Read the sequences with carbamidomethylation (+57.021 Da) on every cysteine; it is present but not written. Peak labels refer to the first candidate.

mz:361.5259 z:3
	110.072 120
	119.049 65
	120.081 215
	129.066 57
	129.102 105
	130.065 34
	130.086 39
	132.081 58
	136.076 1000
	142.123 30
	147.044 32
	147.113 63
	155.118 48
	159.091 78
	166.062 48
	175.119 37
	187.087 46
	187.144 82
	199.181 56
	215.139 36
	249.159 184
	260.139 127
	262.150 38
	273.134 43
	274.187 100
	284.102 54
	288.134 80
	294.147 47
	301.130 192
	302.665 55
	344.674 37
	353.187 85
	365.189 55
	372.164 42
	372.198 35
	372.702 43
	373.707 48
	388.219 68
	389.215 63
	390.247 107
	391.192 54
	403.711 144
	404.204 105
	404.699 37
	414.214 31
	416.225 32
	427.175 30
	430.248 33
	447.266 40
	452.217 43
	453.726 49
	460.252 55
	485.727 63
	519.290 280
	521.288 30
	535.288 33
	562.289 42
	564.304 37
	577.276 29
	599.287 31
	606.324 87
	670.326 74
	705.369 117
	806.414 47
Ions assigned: 129.102 (y1-H2O); 130.086 (y1-NH3); 136.076 (immonium Y); 147.113 (y1); 159.091 (immonium W); 187.144 (int(LT-CO)); 215.139 (int(LT)); 249.159 (a2); 260.139 (int(TW-CO)); 288.134 (int(TW)); 344.674 (y5-NH3++); 353.187 (y5++); 390.247 (y3); 403.711 (y6++); 460.252 (y7++); 519.290 (y4); 705.369 (y5); 806.414 (y6)
Best candidate: YLTWESRK
Reliability: 99%
Modified residues: none
Elemental formula: C50H75N13O14
Monoisotopic mass: 1081.5556 Da
Order taken from the database: S6-R7

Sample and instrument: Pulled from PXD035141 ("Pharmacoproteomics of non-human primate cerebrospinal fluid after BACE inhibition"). The sample under study is from Macaca mulatta. Enzyme used for proteolysis: trypsin. These are HCD spectra acquired on Q Exactive.